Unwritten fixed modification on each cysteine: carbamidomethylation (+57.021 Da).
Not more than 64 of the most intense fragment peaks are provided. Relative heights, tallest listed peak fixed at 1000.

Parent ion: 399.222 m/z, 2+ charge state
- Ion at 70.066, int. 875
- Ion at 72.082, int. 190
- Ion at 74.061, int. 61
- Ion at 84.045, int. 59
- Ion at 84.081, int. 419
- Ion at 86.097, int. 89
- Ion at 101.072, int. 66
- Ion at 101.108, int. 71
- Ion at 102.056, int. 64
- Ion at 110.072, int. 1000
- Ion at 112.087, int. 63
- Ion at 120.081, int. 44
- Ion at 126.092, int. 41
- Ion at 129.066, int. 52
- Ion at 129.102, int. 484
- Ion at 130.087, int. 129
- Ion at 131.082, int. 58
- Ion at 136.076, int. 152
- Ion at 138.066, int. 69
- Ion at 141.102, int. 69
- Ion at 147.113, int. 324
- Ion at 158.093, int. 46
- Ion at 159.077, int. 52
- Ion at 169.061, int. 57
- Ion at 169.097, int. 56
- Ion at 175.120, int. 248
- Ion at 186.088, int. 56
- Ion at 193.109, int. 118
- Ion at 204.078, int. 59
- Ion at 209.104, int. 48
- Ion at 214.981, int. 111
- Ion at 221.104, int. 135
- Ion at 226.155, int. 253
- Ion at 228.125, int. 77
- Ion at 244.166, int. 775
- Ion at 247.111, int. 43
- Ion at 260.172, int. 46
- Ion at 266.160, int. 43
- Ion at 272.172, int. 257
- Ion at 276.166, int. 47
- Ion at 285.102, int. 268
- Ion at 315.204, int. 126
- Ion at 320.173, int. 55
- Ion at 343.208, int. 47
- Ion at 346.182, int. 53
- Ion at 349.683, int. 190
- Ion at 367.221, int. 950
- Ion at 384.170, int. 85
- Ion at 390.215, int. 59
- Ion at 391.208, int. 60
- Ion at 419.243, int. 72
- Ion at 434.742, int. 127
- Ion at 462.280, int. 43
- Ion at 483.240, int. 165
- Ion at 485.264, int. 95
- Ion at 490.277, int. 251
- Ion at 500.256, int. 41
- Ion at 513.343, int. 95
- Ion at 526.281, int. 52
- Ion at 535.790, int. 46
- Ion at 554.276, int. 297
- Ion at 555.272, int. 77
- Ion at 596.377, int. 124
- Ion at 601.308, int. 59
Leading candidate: HM(ox)VVAPK
Chance of being right: 0.99
Modified residues: oxidation on M2
Formula: C35H60N10O9S
Bonds covered: 5 of 6
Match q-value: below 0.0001
Protein: Fe2OG dioxygenase domain-containing protein (Esi_0148_0058, D8LFE8)
Neutral mass: 796.429 Da
Order not fixed by the main ion series: H1-M2
Identified fragments:
70.066  imm P
72.082  imm V
84.081  imm K-NH3
101.108  imm K
110.072  imm H
129.102  y1-H2O
130.087  y1-NH3
141.102  internal AP-CO
147.113  y1
169.097  internal AP
221.104  b2-CH4SO
226.155  y2-H2O
244.166  y2
247.111  internal M(ox)V
285.102  b2
315.204  y3
320.173  b3-CH4SO
346.182  internal M(ox)VV
367.221  prec-CH4SO 2+
384.170  b3
390.215  prec-H2O 2+
419.243  b4-CH4SO
483.240  b4
490.277  b5-CH4SO
513.343  y5
526.281  a5
554.276  b5
596.377  y6-CH4SO

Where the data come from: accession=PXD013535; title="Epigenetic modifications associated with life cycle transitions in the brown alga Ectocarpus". The sample originates from Ectocarpus siliculosus. Conditions of this sample: strain: Ec32; material: histones from isolated nuclei; extract: acid-extracted histones, SDS-PAGE gel band, protease digest. Protease: trypsin. Acquisition: HCD on Q Exactive HF-X.